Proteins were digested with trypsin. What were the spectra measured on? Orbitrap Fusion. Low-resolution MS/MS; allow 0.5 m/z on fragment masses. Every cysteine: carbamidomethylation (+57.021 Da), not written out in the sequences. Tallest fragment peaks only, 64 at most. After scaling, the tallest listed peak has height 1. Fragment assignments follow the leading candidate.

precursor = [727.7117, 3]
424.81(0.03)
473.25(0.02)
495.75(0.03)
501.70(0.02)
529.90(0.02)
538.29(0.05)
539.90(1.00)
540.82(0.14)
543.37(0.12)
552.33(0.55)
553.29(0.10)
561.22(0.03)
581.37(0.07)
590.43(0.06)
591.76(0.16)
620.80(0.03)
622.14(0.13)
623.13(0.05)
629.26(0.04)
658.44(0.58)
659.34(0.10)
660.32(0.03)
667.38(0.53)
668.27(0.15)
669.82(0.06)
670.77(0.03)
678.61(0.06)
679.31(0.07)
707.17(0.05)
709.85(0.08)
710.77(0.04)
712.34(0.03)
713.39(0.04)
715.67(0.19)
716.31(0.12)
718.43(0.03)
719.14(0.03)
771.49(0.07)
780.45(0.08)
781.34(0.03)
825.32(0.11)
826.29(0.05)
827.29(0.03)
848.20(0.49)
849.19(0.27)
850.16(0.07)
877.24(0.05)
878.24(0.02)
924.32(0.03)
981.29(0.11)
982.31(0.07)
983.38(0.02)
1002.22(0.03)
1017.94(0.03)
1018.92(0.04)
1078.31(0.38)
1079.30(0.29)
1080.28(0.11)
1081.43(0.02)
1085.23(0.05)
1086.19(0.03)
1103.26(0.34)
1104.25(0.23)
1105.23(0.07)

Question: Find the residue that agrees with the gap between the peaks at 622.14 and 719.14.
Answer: Spacing 97.00 -> proline (P), residue mass 97.05.

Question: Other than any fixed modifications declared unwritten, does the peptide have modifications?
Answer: No, there is none to report.

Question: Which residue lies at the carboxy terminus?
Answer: That is lysine (K).

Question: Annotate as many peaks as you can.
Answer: y10 2+ at 539.90; b11 2+ at 552.33; y13 2+ at 667.38; b8 at 848.20; y10 at 1078.31; b11 at 1103.26; y10 isotope at 1079.30; b8 isotope at 849.19; b11 isotope at 1104.25; b12-H2O 2+ at 591.76; b6 at 622.14; y7 at 825.32; y9 at 981.29; y15 2+ at 780.45; y9 isotope at 982.31; b14 2+ at 678.61; b6 isotope at 623.13; y7 isotope at 826.29; b13 2+ at 629.26; b10 at 1002.22; b20 2+ at 1017.94; b7 at 719.14; y5 at 561.22; y8 at 924.32; b10 2+ at 501.70

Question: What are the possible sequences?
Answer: GQGHEIPEPGTPGVTYSTLLK
Est. probability: 99%

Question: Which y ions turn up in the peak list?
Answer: y5, y7, y8, y9, y10, y13 and y15.